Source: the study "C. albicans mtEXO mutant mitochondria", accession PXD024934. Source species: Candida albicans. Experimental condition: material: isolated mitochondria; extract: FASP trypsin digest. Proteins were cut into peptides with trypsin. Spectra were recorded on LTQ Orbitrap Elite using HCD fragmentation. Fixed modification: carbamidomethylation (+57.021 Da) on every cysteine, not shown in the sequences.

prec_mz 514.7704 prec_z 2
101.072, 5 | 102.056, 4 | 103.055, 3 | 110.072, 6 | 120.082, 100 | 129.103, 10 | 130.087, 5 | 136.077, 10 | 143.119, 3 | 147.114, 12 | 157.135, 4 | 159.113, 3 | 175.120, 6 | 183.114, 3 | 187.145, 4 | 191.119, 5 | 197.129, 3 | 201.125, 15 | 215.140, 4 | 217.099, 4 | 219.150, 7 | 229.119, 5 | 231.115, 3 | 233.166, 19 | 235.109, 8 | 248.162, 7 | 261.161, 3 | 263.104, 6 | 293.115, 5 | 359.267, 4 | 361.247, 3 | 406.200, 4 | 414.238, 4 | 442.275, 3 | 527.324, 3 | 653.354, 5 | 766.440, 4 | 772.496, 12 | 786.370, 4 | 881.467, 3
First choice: FDIYEITK, 99%
Modified residues: none
Formula: C49H73N9O15
Calculated monoisotopic mass: 1027.5226 Da
Precursor error: +3.5 ppm
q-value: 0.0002
Protein's organism: Candida albicans
Annotation: 120.082 [Imm-F] | 201.125 [int. DI-CO] | 147.114 [y1] | 136.077 [Imm-Y] | 129.103 [y1-H2O] | 235.109 [a2] | 248.162 [y2] | 263.104 [b2] | 653.354 [y5] | 293.115 [int. YE] | 229.119 [int. DI] | 130.087 [y1-NH3] | 215.140 [int. IT] | 187.145 [int. IT-CO] | 766.440 [y6] | 102.056 [Imm-E] | 406.200 [int. IYE] | 361.247 [y3] | 881.467 [y7] | 197.129 [int. IT-H2O]